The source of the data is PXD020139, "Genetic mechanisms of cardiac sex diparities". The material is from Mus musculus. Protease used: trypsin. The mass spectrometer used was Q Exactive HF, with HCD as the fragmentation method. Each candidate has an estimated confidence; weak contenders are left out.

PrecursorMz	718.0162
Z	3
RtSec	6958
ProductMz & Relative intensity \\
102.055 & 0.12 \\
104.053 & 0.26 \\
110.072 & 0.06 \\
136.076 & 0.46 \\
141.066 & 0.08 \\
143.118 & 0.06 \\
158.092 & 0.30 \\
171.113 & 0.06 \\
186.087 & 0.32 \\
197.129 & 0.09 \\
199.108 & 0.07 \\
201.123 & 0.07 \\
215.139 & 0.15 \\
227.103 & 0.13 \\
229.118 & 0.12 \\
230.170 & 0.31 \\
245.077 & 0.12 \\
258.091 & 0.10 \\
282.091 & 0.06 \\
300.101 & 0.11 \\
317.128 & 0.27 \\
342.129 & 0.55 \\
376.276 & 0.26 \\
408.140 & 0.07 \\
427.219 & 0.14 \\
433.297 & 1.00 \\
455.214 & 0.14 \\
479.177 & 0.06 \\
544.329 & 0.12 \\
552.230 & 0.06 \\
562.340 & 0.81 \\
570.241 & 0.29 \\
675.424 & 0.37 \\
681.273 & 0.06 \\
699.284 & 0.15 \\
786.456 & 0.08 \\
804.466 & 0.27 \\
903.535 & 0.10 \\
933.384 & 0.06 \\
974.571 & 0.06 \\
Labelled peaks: y1 +K[TMT6plex] = 376.28, y2 +G = 433.30, y3 +E = 562.34, y4 +I = 675.42, y5 +E = 804.47, y6 +V = 903.54, y7 +A = 974.57, b2 +NA = 186.09, b3 +M = 317.13, y3-H2O = 544.33, y5-H2O = 786.46, b3-NH3 = 300.10, a2 = 158.09, int(AV-CO) = 143.12, int(AV) = 171.11, int(PE-CO) = 199.11, int(DI-CO) = 201.12, int(PE) = 227.10, int(DI) = 229.12, int(ED) = 245.08, int(PED) = 342.13, int(DEY) = 408.14, int(PEDI) = 455.21, int(DEYA) = 479.18, int(PEDID) = 570.24, int(PEDIDE) = 699.28, immonium E = 102.06, immonium M = 104.05, immonium Y = 136.08, cleaved tag = 230.17
Best match: NAMPEDIDEYAVEIEGK[TMT6plex] 0.99
PTMs: a TMT 6/10/11-plex tag on K17; Elemental formula: C90[13C]4H147N20[15N]O34S; Theoretical neutral mass: 2151.0245 Da; Backbone bonds with an ion: 9 of 16; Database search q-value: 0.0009; Observed mass: 2151.027 Da